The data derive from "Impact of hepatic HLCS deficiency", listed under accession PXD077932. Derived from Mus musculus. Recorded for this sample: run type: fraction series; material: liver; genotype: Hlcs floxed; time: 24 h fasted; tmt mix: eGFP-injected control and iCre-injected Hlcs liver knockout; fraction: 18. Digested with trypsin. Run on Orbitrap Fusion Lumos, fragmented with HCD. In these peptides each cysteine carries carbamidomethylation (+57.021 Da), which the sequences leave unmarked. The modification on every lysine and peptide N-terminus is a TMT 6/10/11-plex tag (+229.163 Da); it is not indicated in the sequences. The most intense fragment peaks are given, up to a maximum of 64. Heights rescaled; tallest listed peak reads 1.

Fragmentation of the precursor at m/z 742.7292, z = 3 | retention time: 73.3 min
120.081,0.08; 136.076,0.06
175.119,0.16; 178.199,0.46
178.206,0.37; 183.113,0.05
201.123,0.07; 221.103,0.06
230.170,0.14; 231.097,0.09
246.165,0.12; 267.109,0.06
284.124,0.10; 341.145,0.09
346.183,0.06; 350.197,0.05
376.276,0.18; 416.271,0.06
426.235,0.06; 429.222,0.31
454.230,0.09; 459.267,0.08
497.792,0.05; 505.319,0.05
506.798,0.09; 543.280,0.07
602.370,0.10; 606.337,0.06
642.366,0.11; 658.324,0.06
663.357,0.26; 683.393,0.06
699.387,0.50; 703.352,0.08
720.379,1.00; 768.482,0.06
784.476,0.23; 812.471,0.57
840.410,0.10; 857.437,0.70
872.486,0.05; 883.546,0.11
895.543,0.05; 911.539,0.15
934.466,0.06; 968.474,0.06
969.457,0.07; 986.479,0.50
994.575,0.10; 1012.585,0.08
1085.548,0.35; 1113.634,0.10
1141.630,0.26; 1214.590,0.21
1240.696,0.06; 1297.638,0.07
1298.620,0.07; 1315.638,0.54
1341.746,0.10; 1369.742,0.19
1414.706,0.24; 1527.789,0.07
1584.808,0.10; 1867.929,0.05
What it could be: no confident match
Observed mass: 2225.166 Da